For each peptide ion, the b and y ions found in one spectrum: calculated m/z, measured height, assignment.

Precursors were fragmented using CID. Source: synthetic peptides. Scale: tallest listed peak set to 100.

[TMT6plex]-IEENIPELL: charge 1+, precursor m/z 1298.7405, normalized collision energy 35
• 471.281 → 1 "y4"
• 472.297 → 6 "b2"
• 601.339 → 12 "b3"
• 698.408 → 2 "y6"
• 715.382 → 58 "b4"
• 827.451 → 1 "y7"
• 828.466 → 100 "b5"
• 925.519 → 2 "b6"
• 1054.562 → 19 "b7"
• 1167.646 → 37 "b8"

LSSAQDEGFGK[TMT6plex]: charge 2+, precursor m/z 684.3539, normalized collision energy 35
• 288.155 → 3 "b3"
• 359.193 → 5 "b4"
• 376.276 → 26 "y1"
• 383.718 → 3 "y5++"
• 433.297 → 100 "y2"
• 441.232 → 3 "y6++"
• 487.251 → 8 "b5"
• 505.261 → 10 "y7++"
• 540.780 → 5 "y8++"
• 580.366 → 32 "y3"
• 584.296 → 26 "y9++"
• 602.278 → 17 "b6"
• 627.812 → 9 "y10++"
• 637.387 → 68 "y4"
• 731.321 → 12 "b7"
• 766.430 → 27 "y5"
• 788.342 → 10 "b8"
• 881.457 → 46 "y6"
• 935.411 → 26 "b9"
• 992.432 → 12 "b10"
• 1009.515 → 20 "y7"
• 1080.552 → 15 "y8"
• 1167.584 → 2 "y9"

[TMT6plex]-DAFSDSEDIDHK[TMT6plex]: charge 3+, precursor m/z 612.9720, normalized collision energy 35
• 257.171 → 52 "y2++"
• 314.684 → 26 "y3++"
• 345.197 → 9 "b1"
• 371.226 → 26 "y4++"
• 376.276 → 82 "y1"
• 416.234 → 8 "b2"
• 428.740 → 24 "y5++"
• 493.261 → 3 "y6++"
• 513.335 → 100 "y2"
• 536.777 → 51 "y7++"
• 563.303 → 27 "b3"
• 594.291 → 5 "y8++"
• 628.362 → 51 "y3"
• 637.807 → 2 "y9++"
• 650.335 → 14 "b4"
• 711.341 → 5 "y10++"
• 731.320 → 29 "b11++"
• 741.446 → 11 "y4"
• 746.859 → 8 "y11++"
• 765.362 → 85 "b5"
• 852.394 → 15 "b6"
• 856.473 → 9 "y5"
• 981.436 → 22 "b7"
• 985.515 → 2 "y6"
• 1072.547 → 2 "y7"
• 1096.463 → 61 "b8"
• 1209.547 → 11 "b9"
• 1324.574 → 27 "b10"